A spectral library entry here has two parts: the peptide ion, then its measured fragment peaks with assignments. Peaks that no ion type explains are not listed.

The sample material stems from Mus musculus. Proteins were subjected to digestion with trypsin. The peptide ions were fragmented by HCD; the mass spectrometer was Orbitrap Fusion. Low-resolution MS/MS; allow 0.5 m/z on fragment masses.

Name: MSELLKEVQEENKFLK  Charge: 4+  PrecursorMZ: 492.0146
- 129.14 <100> y1-H2O
- 147.12 <49> y1
- 201.15 <17> b2-H2O
- 242.24 <15> y2-H2O
- 243.22 <17> y2-NH3
- 260.19 <23> y2
- 325.31 <15> y5^2
- 330.19 <36> b3-H2O
- 407.30 <21> y3
- 518.48 <14> y8^2
- 540.34 <35> y13^3
- 583.22 <30> y14^3
- 612.17 <80> y15^3
- 632.58 <39> y10^2
- 696.64 <62> y11^2
- 753.13 <70> y12^2
- 778.51 <20> y6
- 809.77 <67> y13^2
- 907.54 <29> y7
- 908.52 <21> y7 iso1
Certainty: 0.99

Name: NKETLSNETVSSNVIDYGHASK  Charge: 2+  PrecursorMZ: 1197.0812
- 129.16 <7> y1-H2O
- 226.21 <7> b2-NH3
- 243.17 <9> b2
- 305.23 <7> y3
- 354.15 <9> b3-H2O
- 372.19 <12> b3
- 442.30 <9> y4
- 473.24 <16> b4
- 499.26 <21> y5
- 568.33 <12> b5-H2O
- 586.41 <16> b5
- 662.34 <47> y6
- 663.34 <7> y6 iso1
- 777.39 <31> y7
- 787.38 <8> b7
- 890.52 <13> y8
- 916.59 <17> b8
- 1080.75 <18> b20^2
- 1098.59 <15> b10-H2O
- 1188.41 <100> precursor-H2O^2
- 1277.64 <30> y12
- 1278.62 <15> y12 iso1
- 1376.65 <13> y13
- 1377.61 <9> y13 iso1
- 1477.76 <8> y14
Certainty: 0.99